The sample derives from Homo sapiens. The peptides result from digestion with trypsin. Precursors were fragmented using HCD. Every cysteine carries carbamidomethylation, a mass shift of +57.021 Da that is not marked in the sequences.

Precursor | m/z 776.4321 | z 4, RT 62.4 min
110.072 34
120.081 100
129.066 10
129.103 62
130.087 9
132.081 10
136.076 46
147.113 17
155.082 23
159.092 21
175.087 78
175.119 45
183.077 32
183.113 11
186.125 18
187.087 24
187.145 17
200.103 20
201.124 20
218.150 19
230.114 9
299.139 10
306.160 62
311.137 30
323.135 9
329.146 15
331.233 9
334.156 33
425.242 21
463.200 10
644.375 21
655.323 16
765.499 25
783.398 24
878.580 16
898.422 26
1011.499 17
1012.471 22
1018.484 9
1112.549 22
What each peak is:
mz,ion
147.113,y(1) +K
218.150,y(2) +A
331.233,y(3) +I
783.398,y(7)
898.422,y(8) +D
1011.499,y(9) +I
1112.549,y(10) +T
329.146,b(3) +EAQ
306.160,b(6)++ +PGK
129.103,y(1)-H2O
130.087,y(1)-NH3
201.124,y(2)-NH3
183.077,b(2)-H2O
311.137,b(3)-H2O
230.114,internal SAA
136.076,imm Y
Candidate: EAQPGKKQLLLSAALSAGKVTIDSSYDIAK
Certainty: probable
PTMs: none; Molecular formula: C137H232N36O45; Calculated monoisotopic mass: 3101.6972 Da; Matched intensity: 41%; Bonds covered: 9 of 29; Species: Homo sapiens; Order taken from the database: E1-Q3, P4-K6, K7-V20, S24-D27